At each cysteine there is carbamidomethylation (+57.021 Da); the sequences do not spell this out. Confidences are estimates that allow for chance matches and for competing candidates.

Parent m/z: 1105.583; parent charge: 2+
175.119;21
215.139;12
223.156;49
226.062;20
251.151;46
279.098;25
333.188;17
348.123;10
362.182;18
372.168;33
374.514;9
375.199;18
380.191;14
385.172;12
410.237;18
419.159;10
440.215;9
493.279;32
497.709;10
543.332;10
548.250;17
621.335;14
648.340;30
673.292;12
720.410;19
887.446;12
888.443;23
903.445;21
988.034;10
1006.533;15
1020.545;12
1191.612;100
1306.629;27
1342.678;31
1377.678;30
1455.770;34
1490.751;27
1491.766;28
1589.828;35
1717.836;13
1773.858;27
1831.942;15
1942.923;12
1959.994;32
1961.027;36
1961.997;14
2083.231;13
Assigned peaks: 175.119 -> y1 +R; 375.199 -> y3 +AE; 1006.533 -> y9; 1191.612 -> y11 +GQ; 1306.629 -> y12 +D; 1377.678 -> y13 +A; 1490.751 -> y14 +L; 1589.828 -> y15 +V; 1959.994 -> y18 +EIQ; 251.151 -> b2 +HI; 380.191 -> b3 +E; 493.279 -> b4 +I; 621.335 -> b5 +Q; 720.410 -> b6 +V; 362.182 -> b3-H2O; 223.156 -> a2; 1491.766 -> y14 isotope
Putative IDs:
1. HIEIQVLADGQGNAIYLAER (99%)
Modifications: none | Elemental formula: C97H156N28O31 | Theoretical neutral mass: 2209.1491 Da | Intensity explained: 50% | Observed mass: 2209.151 Da

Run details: The sample was prepared from Enterobacter cloacae. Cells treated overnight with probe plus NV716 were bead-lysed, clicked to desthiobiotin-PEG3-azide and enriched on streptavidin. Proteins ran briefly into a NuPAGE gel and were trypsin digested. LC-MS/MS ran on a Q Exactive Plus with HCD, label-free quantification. Sample conditions: strain: ATCC 23355; material: cell lysate; extract: streptavidin enrichment of click-labelled proteins. The proteins underwent trypsin digestion. Analysis was carried out on Q Exactive Plus. Where isotope peaks gave a fragment's charge, it was converted to its singly charged m/z.